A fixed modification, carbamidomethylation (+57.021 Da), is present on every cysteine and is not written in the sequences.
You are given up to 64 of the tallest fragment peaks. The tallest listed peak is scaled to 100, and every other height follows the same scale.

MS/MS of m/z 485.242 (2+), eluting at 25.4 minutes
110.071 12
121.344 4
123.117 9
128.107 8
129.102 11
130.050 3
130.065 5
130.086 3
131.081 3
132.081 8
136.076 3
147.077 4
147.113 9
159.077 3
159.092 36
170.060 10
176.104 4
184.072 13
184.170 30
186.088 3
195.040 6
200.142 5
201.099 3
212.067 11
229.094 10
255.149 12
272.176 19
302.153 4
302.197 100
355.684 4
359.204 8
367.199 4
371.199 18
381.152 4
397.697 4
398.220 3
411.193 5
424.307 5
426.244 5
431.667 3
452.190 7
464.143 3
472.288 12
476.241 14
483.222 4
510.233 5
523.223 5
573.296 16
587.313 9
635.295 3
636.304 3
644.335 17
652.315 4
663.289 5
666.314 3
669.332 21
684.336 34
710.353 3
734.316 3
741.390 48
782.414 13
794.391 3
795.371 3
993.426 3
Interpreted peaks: [(272.176, "y2"), (359.204, "y3"), (472.288, "y4"), (587.313, "y5"), (644.335, "y6"), (741.390, "y7"), (371.199, "y7++"), (229.094, "b2"), (795.371, "b8"), (255.149, "y2-NH3"), (212.067, "b2-NH3"), (201.099, "a2"), (476.241, "prec-H2O++")]
Candidate peptides:
#1 NNPGDISPR (almost certain, 99%)
Modifications: none | Formula: C39H64N14O15 | Theoretical neutral mass: 968.4676 Da | Backbone bonds with an ion: 7 of 8 | Protein match: 3-ketoacyl-CoA thiolase, peroxisomal (acaa1, Q6GQN6) | Residues: 153-161 | Protein's organism: Danio rerio | Precursor neutral mass: 968.469 Da | Termini: one end was not made by the enzyme

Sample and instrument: Material from Danio rerio was analysed. Sample details: material: gut; genotype: wild type. The peptides result from digestion with trypsin. Acquisition: HCD on Orbitrap Exploris 480.